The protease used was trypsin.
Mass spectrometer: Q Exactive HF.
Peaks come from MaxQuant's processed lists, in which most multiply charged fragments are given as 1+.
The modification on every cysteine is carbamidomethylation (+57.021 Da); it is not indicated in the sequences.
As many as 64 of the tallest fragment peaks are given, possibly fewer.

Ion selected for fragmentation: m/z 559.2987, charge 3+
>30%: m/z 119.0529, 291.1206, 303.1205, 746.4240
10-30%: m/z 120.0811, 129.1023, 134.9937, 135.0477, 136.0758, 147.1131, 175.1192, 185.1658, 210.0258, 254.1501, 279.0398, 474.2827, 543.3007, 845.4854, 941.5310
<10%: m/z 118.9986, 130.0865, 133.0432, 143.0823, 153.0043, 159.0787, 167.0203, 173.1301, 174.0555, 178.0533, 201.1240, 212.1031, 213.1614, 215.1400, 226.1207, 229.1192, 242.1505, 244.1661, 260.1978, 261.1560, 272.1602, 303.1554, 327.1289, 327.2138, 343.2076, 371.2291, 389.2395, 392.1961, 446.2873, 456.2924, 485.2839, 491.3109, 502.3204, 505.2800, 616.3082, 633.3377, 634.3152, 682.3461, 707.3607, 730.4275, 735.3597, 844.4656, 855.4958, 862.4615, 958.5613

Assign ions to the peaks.
y(1) +K 147.1131, y(2) +L 260.1978, y(3) +E 389.2395, y(4) +I 502.3204, y(6) +DI 730.4275, y(8) +PN 941.5310, b(3) +RLG 327.2138, b(4) +F 474.2827, b(5) +C 634.3152, b(6) +T 735.3597, y(1)-H2O 129.1023, y(1)-NH3 130.0865, y(3)-H2O 371.2291, b(5)-H2O 616.3082, a(4) 446.2873, a(6) 707.3607, imm. F 120.0811, imm. C(cam) 133.0432

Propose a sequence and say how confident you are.
RLGFCTPNDIIELK
Confidence: secure, 99%

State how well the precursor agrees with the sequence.
The m/z calculates to 559.2994, so the error is -1.2 ppm.